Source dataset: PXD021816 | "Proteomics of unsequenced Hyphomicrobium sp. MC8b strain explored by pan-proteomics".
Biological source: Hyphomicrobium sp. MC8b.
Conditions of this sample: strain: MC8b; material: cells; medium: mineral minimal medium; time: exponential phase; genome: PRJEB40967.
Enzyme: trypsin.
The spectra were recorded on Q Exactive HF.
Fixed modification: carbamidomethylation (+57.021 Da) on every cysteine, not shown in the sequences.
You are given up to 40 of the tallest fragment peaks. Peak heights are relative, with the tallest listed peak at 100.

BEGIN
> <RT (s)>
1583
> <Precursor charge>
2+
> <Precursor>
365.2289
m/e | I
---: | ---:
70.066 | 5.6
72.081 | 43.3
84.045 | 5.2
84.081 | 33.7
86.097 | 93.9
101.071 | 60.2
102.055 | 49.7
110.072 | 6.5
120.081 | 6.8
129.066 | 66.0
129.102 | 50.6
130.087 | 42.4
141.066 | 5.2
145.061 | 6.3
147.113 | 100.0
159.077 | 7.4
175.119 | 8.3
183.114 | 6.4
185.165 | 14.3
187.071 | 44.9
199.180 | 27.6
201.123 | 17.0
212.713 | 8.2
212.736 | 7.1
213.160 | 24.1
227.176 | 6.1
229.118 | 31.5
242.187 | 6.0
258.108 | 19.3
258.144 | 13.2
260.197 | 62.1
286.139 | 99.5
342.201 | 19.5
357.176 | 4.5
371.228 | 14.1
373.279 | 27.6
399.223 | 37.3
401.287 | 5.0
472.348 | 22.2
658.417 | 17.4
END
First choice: AGEVLIK
Confidence: 0.99
Runners-up: none
Share of listed intensity explained: 92%
Cleavages seen: 6 of 6
Neutral mass: 728.443 Da
Fragment annotation: 72.081 imm(V), 84.045 imm(E-H2O), 84.081 imm(K-NH3), 86.097 imm(L/I), 101.071 a2, 102.055 imm(E), 129.066 b2, 129.102 y1-H2O, 130.087 y1-NH3, 147.113 y1, 159.077 internal GE-CO, 185.165 internal VL-CO, 187.071 internal GE, 199.180 internal LI-CO, 201.123 internal EV-CO, 213.160 internal VL, 227.176 internal LI, 229.118 internal EV, 242.187 y2-H2O, 258.108 b3, 260.197 y2, 286.139 internal GEV, 342.201 internal EVL, 357.176 b4, 373.279 y3, 399.223 internal GEVL, 472.348 y4, 658.417 y6